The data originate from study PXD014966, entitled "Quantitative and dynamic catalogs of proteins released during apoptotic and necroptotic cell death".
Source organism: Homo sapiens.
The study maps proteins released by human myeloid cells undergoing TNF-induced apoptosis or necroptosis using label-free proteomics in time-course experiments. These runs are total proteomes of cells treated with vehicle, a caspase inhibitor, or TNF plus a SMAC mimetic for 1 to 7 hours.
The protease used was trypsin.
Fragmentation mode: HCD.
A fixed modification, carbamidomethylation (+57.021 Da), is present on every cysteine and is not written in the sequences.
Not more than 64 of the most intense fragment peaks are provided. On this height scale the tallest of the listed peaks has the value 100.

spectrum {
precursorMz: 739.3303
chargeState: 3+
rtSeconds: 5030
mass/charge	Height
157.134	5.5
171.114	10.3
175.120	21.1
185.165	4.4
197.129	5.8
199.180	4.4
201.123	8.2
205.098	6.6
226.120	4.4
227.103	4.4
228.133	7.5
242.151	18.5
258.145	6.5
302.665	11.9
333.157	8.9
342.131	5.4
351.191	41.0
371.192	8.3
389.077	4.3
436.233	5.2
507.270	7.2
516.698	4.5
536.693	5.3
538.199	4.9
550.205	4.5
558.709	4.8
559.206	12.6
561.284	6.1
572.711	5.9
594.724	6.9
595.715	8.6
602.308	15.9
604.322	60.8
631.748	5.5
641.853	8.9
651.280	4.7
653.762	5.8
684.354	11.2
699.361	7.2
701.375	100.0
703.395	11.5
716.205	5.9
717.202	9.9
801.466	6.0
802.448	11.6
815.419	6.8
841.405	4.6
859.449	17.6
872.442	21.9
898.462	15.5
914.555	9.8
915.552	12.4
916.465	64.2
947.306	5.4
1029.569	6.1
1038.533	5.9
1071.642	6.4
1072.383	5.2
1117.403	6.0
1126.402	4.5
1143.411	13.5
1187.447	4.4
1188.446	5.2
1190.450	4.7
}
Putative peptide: FGQAATMEGIGAIGGTPPAFNR with an iron(III) ion in place of three protons (+52.911 Da); the site is not settled (weak, 40%); else something else (weak, 60%)
Observed mass: 2214.969 Da
Matched peaks: 175.120 (y1), 436.233 (y3), 507.270 (y4), 604.322 (y5), 302.665 (y5^2), 701.375 (y6), 351.191 (y6^2), 859.449 (y8), 916.465 (y9), 205.098 (b2), 333.157 (b3), 1187.447 (b12), 684.354 (y6-NH3), 898.462 (y9-H2O), 171.114 (internal GI), 228.133 (internal GIG), 242.151 (internal IGA), 1188.446 (b12+i)